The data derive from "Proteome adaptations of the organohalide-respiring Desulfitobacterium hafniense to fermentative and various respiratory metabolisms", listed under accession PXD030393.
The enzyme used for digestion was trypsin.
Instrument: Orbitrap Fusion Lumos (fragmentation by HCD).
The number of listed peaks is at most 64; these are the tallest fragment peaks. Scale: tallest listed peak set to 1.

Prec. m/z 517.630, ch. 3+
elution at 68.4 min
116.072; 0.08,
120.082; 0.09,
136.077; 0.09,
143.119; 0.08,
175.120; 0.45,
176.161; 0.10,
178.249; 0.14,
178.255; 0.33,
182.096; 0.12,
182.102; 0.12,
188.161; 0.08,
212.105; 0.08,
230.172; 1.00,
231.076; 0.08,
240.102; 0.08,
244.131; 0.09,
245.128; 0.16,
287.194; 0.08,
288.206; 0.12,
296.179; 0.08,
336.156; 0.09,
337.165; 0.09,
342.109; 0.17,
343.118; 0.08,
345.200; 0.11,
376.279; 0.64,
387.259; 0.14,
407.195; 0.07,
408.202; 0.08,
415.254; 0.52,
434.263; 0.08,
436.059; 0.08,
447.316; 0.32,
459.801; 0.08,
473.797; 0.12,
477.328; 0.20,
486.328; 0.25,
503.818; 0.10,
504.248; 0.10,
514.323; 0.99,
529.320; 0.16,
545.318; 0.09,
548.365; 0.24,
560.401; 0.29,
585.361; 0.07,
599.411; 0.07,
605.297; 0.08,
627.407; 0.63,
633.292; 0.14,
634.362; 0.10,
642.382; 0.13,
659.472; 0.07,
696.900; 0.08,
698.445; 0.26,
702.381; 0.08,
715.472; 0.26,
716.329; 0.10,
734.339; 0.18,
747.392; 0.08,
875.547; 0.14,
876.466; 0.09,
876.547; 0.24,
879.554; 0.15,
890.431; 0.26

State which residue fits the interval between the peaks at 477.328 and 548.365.
The observed gap, 71.037, agrees with the residue mass of alanine (A), 71.037.

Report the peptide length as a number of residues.
The peptide is 10 residues long.

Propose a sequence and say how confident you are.
[TMT6plex]-NC[Carbamidomethyl]ETVGIATK[TMT6plex] (99%)

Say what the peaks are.
tag ion: 230.17
y1+: 376.28
y7++: 459.80
y2+: 477.33
b2+: 504.25
y3+: 548.37
a3+: 605.30
b3+: 633.29
b4-H2O+: 716.33
b4+: 734.34
b6+: 890.43

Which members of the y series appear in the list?
y1, y2, y3 and y7.

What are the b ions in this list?
b2, b3, b4 and b6.